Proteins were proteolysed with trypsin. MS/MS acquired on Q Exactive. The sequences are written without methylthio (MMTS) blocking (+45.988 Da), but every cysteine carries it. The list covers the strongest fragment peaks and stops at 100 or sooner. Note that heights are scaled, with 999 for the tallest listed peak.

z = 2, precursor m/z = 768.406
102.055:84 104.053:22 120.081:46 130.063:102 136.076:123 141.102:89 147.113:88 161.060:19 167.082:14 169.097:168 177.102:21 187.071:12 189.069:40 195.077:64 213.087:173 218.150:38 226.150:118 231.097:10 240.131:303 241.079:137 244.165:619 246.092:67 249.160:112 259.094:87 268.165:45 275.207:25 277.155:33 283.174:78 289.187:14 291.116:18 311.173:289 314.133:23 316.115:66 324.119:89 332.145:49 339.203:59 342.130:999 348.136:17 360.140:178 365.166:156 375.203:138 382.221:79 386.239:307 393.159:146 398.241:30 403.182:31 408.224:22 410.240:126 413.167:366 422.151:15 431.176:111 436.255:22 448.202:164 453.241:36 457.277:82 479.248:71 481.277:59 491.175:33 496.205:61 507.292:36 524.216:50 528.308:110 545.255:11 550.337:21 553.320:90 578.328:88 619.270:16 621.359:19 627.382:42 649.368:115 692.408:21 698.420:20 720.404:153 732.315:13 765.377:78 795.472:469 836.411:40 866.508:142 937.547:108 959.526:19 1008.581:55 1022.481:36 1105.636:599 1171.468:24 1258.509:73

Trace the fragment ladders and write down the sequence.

The 2+ precursor ion, m/z 768.406, has neutral mass 1534.797 Da.

y fragments, read from the C-terminus, starting with one water and one proton (19.018):
y1 147.113: +128.095 = K
y2 218.150: +71.037 = A
y3 289.187: +71.037 = A
y4 386.239: +97.052 = P
y5 457.277: +71.038 = A
y7 627.382: +170.105 = a mass that would fit A + V, or G + L/I
y8 698.420: +71.038 = A
y9 795.472: +97.052 = P
y10 866.508: +71.036 = A
y11 937.547: +71.039 = A
y12 1008.581: +71.034 = A
y13 1105.636: +97.055 = P
The gap from the last y ion to the whole peptide (MH+) is 430.17, which corresponds to a gap, left open

Starting from a proton (1.007), the b series reads from the N-terminus:
b2 259.094: +258.087 = tentatively E + E
b3 360.140: +101.046 = T
b4 431.176: +71.036 = A

Combined: (258.087 Da)TAPAAAPA(170.105 Da)APAAK. These steps give only the mass of each gap.

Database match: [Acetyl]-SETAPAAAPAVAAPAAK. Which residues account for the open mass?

[Acetyl]-SE accounts for the 258.087 gap (calc. 258.085).
VA accounts for the 170.105 gap (calc. 170.106).
Whole peptide: calculated 1534.799 Da, measured 1534.797.

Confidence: 99%
Ion assignments: 147.113 -> y1 | 218.150 -> y2 | 289.187 -> y3 | 386.239 -> y4 | 457.277 -> y5 | 627.382 -> y7 | 698.420 -> y8 | 795.472 -> y9 | 398.241 -> y9 2+ | 866.508 -> y10 | 937.547 -> y11 | 1008.581 -> y12 | 1105.636 -> y13 | 553.320 -> y13 2+ | 259.094 -> b2 | 360.140 -> b3 | 431.176 -> b4 | 241.079 -> b2-H2O | 342.130 -> b3-H2O | 413.167 -> b4-H2O | 102.055 -> a1 | 231.097 -> a2 | 332.145 -> a3 | 403.182 -> a4 | 141.102 -> int AP-CO | 169.097 -> int AP | 268.165 -> int PAV | 311.173 -> int APAA | 339.203 -> int APAV | 408.224 -> int PAAAP | 410.240 -> int PAVAA | 507.292 -> int PAVAAP